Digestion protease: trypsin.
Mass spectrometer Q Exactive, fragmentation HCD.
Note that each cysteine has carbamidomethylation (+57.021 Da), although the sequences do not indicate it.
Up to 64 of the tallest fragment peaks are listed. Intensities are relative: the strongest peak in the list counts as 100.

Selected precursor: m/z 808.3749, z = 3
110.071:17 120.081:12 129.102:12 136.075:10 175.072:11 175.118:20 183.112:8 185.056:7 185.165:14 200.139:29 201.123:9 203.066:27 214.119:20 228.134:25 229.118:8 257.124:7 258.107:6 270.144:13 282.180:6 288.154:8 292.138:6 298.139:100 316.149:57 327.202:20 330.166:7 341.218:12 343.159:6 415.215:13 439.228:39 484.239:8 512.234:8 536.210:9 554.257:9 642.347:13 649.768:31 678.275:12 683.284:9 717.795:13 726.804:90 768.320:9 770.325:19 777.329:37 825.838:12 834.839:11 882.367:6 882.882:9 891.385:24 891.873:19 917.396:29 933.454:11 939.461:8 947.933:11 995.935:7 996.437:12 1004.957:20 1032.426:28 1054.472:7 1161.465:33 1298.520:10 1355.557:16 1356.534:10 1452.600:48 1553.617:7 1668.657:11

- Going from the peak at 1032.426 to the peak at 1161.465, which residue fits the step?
  The match is glutamate (E): gap 129.039, residue mass 129.043.

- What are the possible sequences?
  DSLVNLLDTPGHEDFSEDTYR
Reliability: high

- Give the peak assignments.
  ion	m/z
y1	175.118
y3	439.228
y4	554.257
y6	770.325
y7	917.396
y8	1032.426
y9	1161.465
y10	1298.520
y10 2+	649.768
y11	1355.557
y11 2+	678.275
y12	1452.600
y12 2+	726.804
y13 2+	777.329
y14	1668.657
y14 2+	834.839
y15 2+	891.385
y16 2+	947.933
y17 2+	1004.957
y18 2+	1054.472
b2	203.066
b3	316.149
b4	415.215
b6	642.347
y12-H2O 2+	717.795
y13-H2O 2+	768.320
y14-H2O 2+	825.838
y15-H2O 2+	882.367
y15-NH3 2+	882.882
y17-H2O 2+	995.935
y17-NH3 2+	996.437
b2-H2O	185.056
b3-H2O	298.139
b5-NH3	512.234
a2	175.072
a3	288.154
internal-SL-H2O	183.112
internal-NL-CO	200.139
internal-SL	201.123
internal-VN	214.119
internal-NL	228.134
internal-LD	229.118
internal-PGH	292.138
internal-LVN	327.202
internal-LDT	330.166
internal-NLL	341.218
internal-PGHED	536.210
imm H	110.071
imm F	120.081
imm Y	136.075

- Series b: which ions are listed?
  b2, b3, b4 and b6.

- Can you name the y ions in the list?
  y1, y3, y4, y6, y7, y8, y9, y10, y11, y12, y13, y14, y15, y16, y17 and y18.

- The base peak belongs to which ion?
  The peak at m/z 298.139 comes from b3-H2O, that is, the first 3 residues (DSL), charge 1+ after loss of water.